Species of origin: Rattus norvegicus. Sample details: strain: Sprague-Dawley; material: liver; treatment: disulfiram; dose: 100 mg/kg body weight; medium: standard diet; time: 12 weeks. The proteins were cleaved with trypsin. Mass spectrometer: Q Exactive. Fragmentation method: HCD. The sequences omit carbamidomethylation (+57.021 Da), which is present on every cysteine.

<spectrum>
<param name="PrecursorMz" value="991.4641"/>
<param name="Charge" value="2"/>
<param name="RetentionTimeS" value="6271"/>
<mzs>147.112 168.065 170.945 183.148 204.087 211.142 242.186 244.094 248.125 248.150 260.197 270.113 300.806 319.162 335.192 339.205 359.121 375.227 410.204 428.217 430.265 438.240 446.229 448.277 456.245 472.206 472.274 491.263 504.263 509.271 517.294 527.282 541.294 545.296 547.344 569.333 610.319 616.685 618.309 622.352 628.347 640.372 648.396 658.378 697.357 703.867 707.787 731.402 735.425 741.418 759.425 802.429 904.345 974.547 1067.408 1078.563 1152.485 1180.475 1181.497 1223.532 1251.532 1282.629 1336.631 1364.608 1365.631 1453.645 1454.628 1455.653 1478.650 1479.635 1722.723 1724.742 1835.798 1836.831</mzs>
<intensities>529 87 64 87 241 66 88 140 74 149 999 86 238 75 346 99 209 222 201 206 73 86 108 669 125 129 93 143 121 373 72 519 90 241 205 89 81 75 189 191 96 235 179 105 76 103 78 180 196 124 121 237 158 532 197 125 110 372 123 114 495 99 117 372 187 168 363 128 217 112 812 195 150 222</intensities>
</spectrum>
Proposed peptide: (pyro)-QDAYDGRDYIALNEDLK
Chance of being right: 99%
Molecular formula: C86H128N22O32
Theoretical neutral mass: 1980.9065 Da
Mass error: +3.6 ppm
Intensity explained: 42%
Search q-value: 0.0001
Interpreted peaks: y2 260.20, b15 1722.72, y1 147.11, b11 1251.53, b10 1180.48, b12 1364.61, y7 802.43, y3 375.23, b13 1478.65, internal NED 359.12, internal ALNE 428.22, b9 1067.41, y5 618.31, y6 731.40, b8 904.35, b16 1835.80, internal LNED 472.21, y9 1078.56, y4 504.26, a11 1223.53, y12^2+ 703.87, y2-18 242.19, a3 270.11